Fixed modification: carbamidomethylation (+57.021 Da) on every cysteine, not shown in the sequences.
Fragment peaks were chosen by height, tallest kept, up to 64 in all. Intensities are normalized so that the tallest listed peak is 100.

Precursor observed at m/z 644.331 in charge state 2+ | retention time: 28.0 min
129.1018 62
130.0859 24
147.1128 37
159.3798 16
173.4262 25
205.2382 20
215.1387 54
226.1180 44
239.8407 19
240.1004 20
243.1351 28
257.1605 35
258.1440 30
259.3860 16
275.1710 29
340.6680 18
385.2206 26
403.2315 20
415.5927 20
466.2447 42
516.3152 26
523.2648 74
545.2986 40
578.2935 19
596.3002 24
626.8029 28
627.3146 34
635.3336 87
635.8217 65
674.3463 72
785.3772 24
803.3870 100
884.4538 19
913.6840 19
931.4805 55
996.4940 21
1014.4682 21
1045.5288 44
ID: ELNKEEAAQQK
Confidence: almost certain
Not ruled out: n/a
Share of listed intensity explained: 72%
Backbone bonds with an ion: 8 of 10
Protein: Protein MON2 homolog (MON2, Q7Z3U7)
Location: 989-999
Protein's organism: Homo sapiens
Observed mass: 1286.647 Da
Matched peaks:
- y1-H2O, 129.1018
- y1-NH3, 130.0859
- y1, 147.1128
- a2, 215.1387
- b2, 243.1351
- y2-H2O, 257.1605
- y2-NH3, 258.1440
- y2, 275.1710
- y3-H2O, 385.2206
- y3, 403.2315
- y8++, 466.2447
- y9++, 523.2648
- y5, 545.2986
- b5-H2O, 596.3002
- precursor-H2O++, 635.3336
- precursor-NH3++, 635.8217
- y6, 674.3463
- y7-H2O, 785.3772
- y7, 803.3870
- y8, 931.4805
- y9, 1045.5288

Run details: Species of origin: Homo sapiens. Sample conditions: strain: HEK293T; material: cells; genotype: 3x-FLAG empty vector; treatment: anti-FLAG pull-down; extract: anti-FLAG immunoprecipitation. Protein digestion was performed with trypsin. The peptide ions were fragmented by HCD; the mass spectrometer was Orbitrap Fusion.